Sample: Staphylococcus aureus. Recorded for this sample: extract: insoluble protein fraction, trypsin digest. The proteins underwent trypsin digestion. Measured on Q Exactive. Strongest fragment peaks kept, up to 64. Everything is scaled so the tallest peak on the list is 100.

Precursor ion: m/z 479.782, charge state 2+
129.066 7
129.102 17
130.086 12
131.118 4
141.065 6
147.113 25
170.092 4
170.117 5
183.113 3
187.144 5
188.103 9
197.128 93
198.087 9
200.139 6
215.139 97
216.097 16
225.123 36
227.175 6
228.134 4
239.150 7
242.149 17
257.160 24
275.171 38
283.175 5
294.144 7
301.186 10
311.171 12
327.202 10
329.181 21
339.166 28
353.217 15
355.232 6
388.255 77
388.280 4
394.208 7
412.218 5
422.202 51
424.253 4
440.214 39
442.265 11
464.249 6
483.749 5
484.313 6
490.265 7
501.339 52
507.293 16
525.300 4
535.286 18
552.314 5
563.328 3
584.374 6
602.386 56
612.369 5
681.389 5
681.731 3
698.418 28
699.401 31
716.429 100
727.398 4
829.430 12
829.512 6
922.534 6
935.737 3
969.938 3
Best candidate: ELNTLLQK [high, 99%]
PTMs: none | Monoisotopic mass: 957.5495 Da | Explained intensity: 68% | Cleavages seen: 7 of 7 | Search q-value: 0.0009 | From protein: Global transcriptional regulator CodY (codY, P63843) | Residues: 9-16 | Precursor neutral mass: 957.549 Da
Peak identities: 716.429: y6 | 215.139: a2 | 388.255: y3 | 602.386: y5 | 501.339: y4 | 440.214: b4-H2O | 275.171: y2 | 225.123: b2-H2O | 699.401: y6-NH3 | 698.418: y6-H2O | 339.166: b3-H2O | 147.113: y1 | 257.160: y2-H2O | 329.181: a3 | 129.102: y1-H2O | 242.149: internal LQ | 216.097: internal NT | 130.086: y1-NH3 | 442.265: internal LNTL | 198.087: internal NT-H2O | 188.103: internal NT-CO | 829.512: y7 | 584.374: y5-H2O | 355.232: internal LLQ | 200.139: internal LN-CO | 227.175: internal LL | 484.313: y4-NH3 | 228.134: internal LN